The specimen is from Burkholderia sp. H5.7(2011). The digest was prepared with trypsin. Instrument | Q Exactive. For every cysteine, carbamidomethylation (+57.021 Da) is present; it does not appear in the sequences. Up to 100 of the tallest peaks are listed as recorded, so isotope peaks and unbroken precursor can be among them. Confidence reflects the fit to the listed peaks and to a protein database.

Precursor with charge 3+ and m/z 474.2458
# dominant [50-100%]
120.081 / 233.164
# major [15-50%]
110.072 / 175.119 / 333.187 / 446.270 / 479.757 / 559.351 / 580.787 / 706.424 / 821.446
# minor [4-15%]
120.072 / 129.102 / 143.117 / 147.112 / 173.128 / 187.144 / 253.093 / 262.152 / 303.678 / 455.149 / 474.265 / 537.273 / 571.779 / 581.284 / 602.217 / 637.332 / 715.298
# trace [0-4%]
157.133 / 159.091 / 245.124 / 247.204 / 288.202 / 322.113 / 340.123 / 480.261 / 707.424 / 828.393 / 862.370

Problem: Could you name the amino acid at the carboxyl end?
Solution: That is arginine (R).

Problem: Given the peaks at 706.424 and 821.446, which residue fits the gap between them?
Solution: The residue mass of aspartate (D) is 115.027, which matches the gap of 115.022.

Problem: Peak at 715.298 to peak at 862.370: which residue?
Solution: For a gap of 147.072, the match is phenylalanine (F), with residue mass 147.068.

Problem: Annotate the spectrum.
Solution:
m/z 175.119: y1
m/z 262.152: y2
m/z 333.187: y3
m/z 446.270: y4
m/z 559.351: y5
m/z 706.424: y6
m/z 821.446: y7
m/z 479.757: y8^2
m/z 537.273: y9^2
m/z 580.787: y10^2
m/z 637.332: y11^2
m/z 715.298: b6
m/z 862.370: b7
m/z 245.124: y2-NH3
m/z 571.779: y10-H2O^2
m/z 233.164: a2
m/z 253.093: int. DH
m/z 322.113: int. SDH-H2O
m/z 340.123: int. SDH
m/z 455.149: int. SDHD
m/z 110.072: imm. H
m/z 120.081: imm. F
m/z 480.261: y8^2 13C
m/z 581.284: y10^2 13C
m/z 707.424: y6 13C

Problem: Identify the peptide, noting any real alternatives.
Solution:
1. FISDHDFLIASR (very high)

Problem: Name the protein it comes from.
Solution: Enoyl-CoA hydratase/isomerase family protein (DM43_5539, A0AA89CED3, Burkholderia cepacia), residues 750 to 761; the same sequence is also encoded elsewhere (other genes: 14).

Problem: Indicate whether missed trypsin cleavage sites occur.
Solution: Count: 0.

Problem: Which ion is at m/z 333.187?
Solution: m/z 333.187 is y3: the last 3 residues (ASR), charge 1+.